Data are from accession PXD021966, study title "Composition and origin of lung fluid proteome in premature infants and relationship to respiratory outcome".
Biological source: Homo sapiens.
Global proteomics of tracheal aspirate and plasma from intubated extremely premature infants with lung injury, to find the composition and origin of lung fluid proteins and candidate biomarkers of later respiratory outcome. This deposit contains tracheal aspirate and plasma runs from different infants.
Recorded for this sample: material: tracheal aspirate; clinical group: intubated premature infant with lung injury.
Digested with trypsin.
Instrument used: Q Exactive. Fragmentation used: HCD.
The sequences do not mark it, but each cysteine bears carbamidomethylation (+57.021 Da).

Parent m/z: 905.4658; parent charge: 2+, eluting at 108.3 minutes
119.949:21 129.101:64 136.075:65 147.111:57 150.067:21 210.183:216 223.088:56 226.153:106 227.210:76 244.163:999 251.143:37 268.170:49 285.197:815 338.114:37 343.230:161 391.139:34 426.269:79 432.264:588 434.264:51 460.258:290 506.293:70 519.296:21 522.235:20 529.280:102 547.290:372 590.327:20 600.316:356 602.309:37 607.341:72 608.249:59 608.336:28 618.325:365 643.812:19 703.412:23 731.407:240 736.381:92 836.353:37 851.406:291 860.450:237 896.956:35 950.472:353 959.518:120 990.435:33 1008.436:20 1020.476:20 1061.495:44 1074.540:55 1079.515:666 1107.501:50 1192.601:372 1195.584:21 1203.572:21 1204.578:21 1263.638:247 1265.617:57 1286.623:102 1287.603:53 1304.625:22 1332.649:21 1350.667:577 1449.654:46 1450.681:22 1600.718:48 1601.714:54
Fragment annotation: none
Ranking: no confident match